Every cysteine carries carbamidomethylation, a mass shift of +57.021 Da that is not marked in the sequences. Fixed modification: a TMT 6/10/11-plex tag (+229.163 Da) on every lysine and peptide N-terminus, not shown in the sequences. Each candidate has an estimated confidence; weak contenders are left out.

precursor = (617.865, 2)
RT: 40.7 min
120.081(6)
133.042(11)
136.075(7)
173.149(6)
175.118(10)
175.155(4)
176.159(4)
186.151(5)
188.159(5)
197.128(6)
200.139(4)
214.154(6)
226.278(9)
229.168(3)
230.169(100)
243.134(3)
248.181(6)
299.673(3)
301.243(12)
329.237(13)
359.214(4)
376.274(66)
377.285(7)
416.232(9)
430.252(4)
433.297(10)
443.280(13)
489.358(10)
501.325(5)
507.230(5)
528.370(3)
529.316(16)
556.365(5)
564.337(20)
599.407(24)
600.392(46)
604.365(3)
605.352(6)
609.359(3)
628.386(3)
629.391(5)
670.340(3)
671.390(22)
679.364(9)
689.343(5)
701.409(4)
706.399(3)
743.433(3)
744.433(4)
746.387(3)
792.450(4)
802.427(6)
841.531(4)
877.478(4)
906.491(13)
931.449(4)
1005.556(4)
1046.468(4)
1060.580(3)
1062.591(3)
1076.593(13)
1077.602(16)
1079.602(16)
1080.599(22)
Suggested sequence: VNLDMGK - 99%
PTMs: only the fixed ones; Backbone bonds with an ion: 6 of 6; Neutral mass: 1233.715 Da; Order not fixed by the main ion series: none
Annotated peaks:
| m/z | ion |
|---|---|
| 230.169 | cleaved tag |
| 301.243 | a1+ |
| 329.237 | b1+ |
| 376.274 | y1+ |
| 433.297 | y2+ |
| 443.280 | b2+ |
| 528.370 | a3+ |
| 556.365 | b3+ |
| 564.337 | y3+ |
| 671.390 | b4+ |
| 679.364 | y4+ |
| 792.450 | y5+ |
| 802.427 | b5+ |
| 906.491 | y6+ |

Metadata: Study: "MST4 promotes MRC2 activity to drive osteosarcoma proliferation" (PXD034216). Sample source (organism): Homo sapiens. Proteins were subjected to digestion with trypsin. These are HCD spectra acquired on Orbitrap Fusion.